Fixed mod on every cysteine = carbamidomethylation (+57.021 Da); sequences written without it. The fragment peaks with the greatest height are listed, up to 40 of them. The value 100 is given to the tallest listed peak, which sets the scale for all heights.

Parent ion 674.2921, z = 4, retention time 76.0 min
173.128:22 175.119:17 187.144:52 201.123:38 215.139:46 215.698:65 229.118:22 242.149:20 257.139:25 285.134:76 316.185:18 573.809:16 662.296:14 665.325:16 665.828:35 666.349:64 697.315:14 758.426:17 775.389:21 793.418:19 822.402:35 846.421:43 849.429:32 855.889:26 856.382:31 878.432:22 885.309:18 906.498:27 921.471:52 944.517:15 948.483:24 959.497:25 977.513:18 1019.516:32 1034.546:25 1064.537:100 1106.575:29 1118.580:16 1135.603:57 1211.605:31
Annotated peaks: {"175.119": "y1", "697.315": "y12²⁺", "855.889": "y15²⁺", "885.309": "b8"}
Sequence: HTCEQGDGVGPYGWEFHDGVSFGR (possible, 60%); something else (possible, 40%)

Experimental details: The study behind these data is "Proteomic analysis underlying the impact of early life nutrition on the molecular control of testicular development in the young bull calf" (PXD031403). Source species: Bos taurus. Sample conditions: material: testes parenchyma. Digestion enzyme: trypsin. Run on Q Exactive, fragmented with HCD.